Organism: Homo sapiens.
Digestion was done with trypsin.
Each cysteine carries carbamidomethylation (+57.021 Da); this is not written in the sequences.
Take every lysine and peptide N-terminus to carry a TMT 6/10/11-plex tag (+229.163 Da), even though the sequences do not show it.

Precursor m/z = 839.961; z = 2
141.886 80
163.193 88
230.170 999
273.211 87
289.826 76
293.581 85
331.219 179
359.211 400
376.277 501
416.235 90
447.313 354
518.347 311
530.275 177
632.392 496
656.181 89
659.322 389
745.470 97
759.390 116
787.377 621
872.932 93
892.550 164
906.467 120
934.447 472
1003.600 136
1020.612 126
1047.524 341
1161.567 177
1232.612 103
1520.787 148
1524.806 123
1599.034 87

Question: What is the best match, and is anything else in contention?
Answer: EGNEQFINAAK
Certainty: 0.99

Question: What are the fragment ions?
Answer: 230.170 cleaved tag; 331.219 a1; 359.211 b1; 376.277 y1; 416.235 b2; 447.313 y2; 518.347 y3; 530.275 b3; 632.392 y4; 659.322 b4; 745.470 y5; 787.377 b5; 892.550 y6; 934.447 b6; 1020.612 y7; 1047.524 b7; 1161.567 b8; 1232.612 b9

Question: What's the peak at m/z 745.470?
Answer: m/z 745.470 is identified as y5, representing the last 5 residues (INAAK), charge 1+.

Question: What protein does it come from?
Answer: Serine protease 1 (PRSS1, P07477), residues 82 to 92; number of other genes with the same peptide: 4.

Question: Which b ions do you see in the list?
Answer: b1, b2, b3, b4, b5, b6, b7, b8 and b9.